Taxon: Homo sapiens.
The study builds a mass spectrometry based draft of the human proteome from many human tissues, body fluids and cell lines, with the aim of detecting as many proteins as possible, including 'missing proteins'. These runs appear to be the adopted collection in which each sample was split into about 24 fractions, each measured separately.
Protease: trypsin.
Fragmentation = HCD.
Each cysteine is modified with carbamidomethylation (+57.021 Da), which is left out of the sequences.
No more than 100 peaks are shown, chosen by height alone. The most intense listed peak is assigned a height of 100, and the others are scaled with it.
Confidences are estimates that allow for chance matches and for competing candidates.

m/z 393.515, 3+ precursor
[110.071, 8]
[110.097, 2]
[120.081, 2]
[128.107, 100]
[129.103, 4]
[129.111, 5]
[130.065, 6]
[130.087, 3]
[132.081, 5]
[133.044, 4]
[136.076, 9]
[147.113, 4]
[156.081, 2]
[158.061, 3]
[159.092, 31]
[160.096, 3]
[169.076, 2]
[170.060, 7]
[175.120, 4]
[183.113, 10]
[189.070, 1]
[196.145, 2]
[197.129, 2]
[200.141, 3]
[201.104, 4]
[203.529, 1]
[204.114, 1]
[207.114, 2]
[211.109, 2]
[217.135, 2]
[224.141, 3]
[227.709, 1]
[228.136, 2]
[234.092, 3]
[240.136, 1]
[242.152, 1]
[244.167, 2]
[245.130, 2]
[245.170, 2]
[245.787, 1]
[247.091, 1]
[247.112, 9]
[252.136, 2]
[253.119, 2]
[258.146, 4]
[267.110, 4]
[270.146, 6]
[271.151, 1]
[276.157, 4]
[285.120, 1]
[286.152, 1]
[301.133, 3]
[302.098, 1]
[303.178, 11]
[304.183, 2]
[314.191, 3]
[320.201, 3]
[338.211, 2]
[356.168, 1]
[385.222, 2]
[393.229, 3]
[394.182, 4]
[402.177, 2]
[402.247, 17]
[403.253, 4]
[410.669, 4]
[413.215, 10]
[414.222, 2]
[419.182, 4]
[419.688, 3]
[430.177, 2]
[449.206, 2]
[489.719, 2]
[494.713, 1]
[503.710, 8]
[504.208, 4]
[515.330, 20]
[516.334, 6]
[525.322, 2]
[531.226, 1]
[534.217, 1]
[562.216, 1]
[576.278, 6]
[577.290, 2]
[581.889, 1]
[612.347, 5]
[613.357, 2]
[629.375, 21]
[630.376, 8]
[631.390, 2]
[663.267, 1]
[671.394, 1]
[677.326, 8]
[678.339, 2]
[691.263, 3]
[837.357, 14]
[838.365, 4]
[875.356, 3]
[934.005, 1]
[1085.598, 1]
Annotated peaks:
- y1, 147.113
- y2, 276.157
- y3, 413.215
- y4, 576.278
- y5, 677.326
- y6, 837.357
- y6++, 419.182
- y1-H2O, 129.103
- y1-NH3, 130.087
- y2-H2O, 258.146
- y6-NH3++, 410.669
- y7-NH3++, 503.710
- a1, 128.107
- a2, 314.191
- internal-HE, 267.110
- internal-TYH, 402.177
- immonium H, 110.071
- immonium C(cam), 133.044
- immonium Y, 136.076
- immonium W, 159.092
- a1 isotope, 129.111
- immonium W isotope, 160.096
- y3 isotope, 414.222
- y7-NH3++ isotope, 504.208
- y6 isotope, 838.365
Proposed peptide: [Acetyl]-LWCTYHEK
Estimated confidence: 99%
Chemical formula: C54H75N13O15S; Theoretical neutral mass: 1177.5226 Da; Matched intensity: 50%; Protein's organism: Homo sapiens; Neutral mass: 1177.523 Da; Residues whose order the peaks leave open: L1-W2